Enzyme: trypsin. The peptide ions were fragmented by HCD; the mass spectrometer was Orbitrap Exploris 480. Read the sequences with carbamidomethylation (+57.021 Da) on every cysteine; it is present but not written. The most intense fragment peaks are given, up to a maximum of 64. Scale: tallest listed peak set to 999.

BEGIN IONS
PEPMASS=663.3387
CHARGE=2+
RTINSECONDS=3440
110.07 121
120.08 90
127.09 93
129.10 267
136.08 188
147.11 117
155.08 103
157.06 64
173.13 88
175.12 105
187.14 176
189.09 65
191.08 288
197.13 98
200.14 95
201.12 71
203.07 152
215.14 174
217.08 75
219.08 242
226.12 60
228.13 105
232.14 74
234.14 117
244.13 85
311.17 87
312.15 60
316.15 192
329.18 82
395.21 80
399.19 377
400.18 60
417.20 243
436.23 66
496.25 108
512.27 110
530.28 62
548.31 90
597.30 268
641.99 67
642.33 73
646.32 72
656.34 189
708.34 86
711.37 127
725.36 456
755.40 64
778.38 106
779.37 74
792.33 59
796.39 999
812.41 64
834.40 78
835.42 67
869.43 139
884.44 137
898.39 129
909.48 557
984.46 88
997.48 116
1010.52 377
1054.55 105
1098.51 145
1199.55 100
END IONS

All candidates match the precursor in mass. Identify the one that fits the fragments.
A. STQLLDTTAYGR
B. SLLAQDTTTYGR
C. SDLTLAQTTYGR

Candidate C.

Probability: 99%
Explained peaks: 136.08 (imm Y), 175.12 (y_1+), 187.14 (LT-CO internal), 197.13 (LT-H2O internal), 203.07 (b_2+), 215.14 (LT internal), 232.14 (y_2+), 316.15 (b_3+), 395.21 (y_3+), 399.19 (b_4-H2O+), 417.20 (b_4+), 496.25 (y_4+), 512.27 (b_5-H2O+), 530.28 (b_5+), 597.30 (y_5+), 711.37 (b_7-H2O+), 725.36 (y_6+), 778.38 (y_7-H2O+), 796.39 (y_7+), 812.41 (b_8-H2O+), 909.48 (y_8+), 1010.52 (y_9+)
Probable second peptide in the scan: M(+15.99)ATIDKLTNDGTYSNLSK (3+), giving 147.11 (y_1+), 219.08 (b_2+), 234.14 (y_2+), 869.43 (y_8+), 984.46 (y_9+), 1098.51 (y_10+), 1199.55 (y_11+)